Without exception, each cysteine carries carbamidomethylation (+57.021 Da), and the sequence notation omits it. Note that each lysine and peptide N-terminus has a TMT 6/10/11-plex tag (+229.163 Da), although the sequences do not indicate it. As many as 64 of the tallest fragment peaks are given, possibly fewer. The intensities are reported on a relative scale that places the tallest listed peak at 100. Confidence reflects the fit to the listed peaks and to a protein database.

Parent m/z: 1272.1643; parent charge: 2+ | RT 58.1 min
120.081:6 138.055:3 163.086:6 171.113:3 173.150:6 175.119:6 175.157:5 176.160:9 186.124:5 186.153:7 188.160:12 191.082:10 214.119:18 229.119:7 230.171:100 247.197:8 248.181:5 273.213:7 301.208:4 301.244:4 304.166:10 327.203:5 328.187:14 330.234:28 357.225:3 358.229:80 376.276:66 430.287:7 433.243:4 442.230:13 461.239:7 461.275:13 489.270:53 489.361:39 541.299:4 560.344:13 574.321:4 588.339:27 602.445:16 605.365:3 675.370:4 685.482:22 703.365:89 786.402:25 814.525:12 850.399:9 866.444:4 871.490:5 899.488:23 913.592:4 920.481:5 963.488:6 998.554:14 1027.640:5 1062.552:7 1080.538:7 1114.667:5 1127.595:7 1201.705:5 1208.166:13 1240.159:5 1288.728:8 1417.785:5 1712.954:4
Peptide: QMVDM(ox)LVESSSNVEM(ox)ILK (confidence 0.99)
PTMs: oxidation on M5 and oxidation on M15 | Formula: C102[13C]8H189N23[15N]2O36S3 | Calculated monoisotopic mass: 2542.3098 Da | Precursor error: +1.7 ppm | Matched intensity: 77% | Backbone bonds with an ion: 10 of 17 | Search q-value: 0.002 | Protein: Ryanodine receptor 1 (Ryr1, E9PZQ0) | Protein positions: 4046-4063 | Taxon: Mus musculus | Observed mass: 2542.314 Da | Order taken from the database: E8-M15
Fragment matches: 186.12 -> internal NV-CO, 214.12 -> internal NV, 229.12 -> internal VE, 230.17 -> intact tag, 330.23 -> a1, 358.23 -> b1, 376.28 -> y1, 461.28 -> a2, 489.27 -> b2, 489.36 -> y2, 560.34 -> a3, 588.34 -> b3, 602.45 -> y3, 675.37 -> a4, 685.48 -> y4-CH4SO, 703.37 -> b4, 786.40 -> b5-CH4SO, 814.53 -> y5-CH4SO, 850.40 -> b5, 899.49 -> b6-CH4SO, 913.59 -> y6-CH4SO, 963.49 -> b6, 998.55 -> b7-CH4SO, 1027.64 -> y7-CH4SO, 1062.55 -> b7, 1114.67 -> y8-CH4SO, 1127.60 -> b8-CH4SO, 1201.71 -> y9-CH4SO, 1240.16 -> parent-CH4SO 2+, 1288.73 -> y10-CH4SO

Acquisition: Species: Mus musculus. The sample: strain: C57BL/6 background; material: tibialis anterior muscle; health: mixed: healthy and Duchenne muscular dystrophy models; multiplexed genotypes: wild type, mdx, mdx52 (3 mice each); fraction: IEF fraction 26. Proteolysis: trypsin. Run on Q Exactive, fragmented with HCD.